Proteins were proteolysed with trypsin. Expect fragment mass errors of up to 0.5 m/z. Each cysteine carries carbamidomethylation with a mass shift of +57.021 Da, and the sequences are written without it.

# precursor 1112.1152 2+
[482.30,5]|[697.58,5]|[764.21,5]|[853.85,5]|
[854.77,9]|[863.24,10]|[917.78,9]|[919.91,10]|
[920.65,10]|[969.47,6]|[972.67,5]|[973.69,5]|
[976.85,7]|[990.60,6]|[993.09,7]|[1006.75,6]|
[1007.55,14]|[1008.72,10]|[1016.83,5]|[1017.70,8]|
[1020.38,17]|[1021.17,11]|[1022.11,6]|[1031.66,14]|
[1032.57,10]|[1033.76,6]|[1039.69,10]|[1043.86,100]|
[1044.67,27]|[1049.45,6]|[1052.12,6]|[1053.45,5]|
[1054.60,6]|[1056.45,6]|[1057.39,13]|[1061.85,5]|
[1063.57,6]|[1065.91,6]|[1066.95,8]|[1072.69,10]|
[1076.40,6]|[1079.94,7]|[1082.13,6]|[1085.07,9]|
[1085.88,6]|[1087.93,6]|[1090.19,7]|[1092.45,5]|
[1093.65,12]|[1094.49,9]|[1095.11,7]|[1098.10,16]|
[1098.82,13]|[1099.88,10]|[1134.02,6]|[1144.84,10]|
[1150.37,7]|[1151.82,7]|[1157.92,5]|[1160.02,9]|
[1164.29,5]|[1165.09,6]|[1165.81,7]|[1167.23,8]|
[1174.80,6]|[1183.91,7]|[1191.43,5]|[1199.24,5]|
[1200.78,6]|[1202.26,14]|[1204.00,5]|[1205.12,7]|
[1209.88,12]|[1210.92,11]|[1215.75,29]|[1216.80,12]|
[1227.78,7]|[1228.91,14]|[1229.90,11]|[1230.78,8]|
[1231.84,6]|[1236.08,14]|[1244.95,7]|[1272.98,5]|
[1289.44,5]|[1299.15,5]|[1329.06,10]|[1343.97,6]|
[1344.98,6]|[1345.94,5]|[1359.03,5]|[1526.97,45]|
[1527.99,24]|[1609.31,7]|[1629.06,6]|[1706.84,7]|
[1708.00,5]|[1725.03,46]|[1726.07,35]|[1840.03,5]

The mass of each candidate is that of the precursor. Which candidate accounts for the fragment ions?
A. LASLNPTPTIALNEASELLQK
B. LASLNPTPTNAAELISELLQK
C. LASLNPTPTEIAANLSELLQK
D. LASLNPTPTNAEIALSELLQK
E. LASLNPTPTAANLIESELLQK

Choice A, LASLNPTPTIALNEASELLQK.

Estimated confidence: 99%
Fragment annotation: 917.78 -> y8+ | 1031.66 -> y9+ | 1144.84 -> y10+ | 1215.75 -> y11+ | 1526.97 -> y14+ | 764.21 -> y14++ | 1725.03 -> y16+ | 863.24 -> y16++ | 1020.38 -> y19++ | 697.58 -> b7+ | 1008.72 -> b10+ | 482.30 -> b5-NH3+ | 990.60 -> b10-H2O+ | 1174.80 -> b12-H2O+ | 1032.57 -> y9+ 13C | 1216.80 -> y11+ 13C | 1527.99 -> y14+ 13C | 1726.07 -> y16+ 13C